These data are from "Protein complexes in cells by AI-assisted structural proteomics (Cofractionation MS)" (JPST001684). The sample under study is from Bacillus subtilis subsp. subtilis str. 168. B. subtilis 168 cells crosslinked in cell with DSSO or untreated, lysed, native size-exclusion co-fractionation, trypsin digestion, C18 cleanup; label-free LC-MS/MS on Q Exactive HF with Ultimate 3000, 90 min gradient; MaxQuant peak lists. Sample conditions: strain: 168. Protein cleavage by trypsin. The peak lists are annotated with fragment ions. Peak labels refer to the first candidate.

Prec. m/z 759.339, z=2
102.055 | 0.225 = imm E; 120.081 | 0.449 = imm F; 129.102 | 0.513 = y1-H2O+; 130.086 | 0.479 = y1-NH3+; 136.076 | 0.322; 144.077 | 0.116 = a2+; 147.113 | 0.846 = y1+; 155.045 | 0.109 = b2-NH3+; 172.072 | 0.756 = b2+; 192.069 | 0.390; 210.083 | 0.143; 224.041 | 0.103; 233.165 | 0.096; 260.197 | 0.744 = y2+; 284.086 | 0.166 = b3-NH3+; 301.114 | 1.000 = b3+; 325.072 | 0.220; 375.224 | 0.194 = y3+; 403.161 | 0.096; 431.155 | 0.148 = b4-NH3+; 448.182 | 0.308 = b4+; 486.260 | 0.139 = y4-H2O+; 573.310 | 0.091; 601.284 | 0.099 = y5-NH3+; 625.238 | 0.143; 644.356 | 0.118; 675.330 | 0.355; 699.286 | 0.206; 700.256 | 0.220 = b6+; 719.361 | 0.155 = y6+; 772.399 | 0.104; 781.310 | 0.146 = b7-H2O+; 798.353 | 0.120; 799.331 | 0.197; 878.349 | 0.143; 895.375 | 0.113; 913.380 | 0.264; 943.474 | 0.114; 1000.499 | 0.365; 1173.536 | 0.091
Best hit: NGEFIDVTNEDLK + an aluminium ion in place of three protons (+23.958 Da) (site open)
Assignment confidence: 90%
Protein's organism: Bacillus subtilis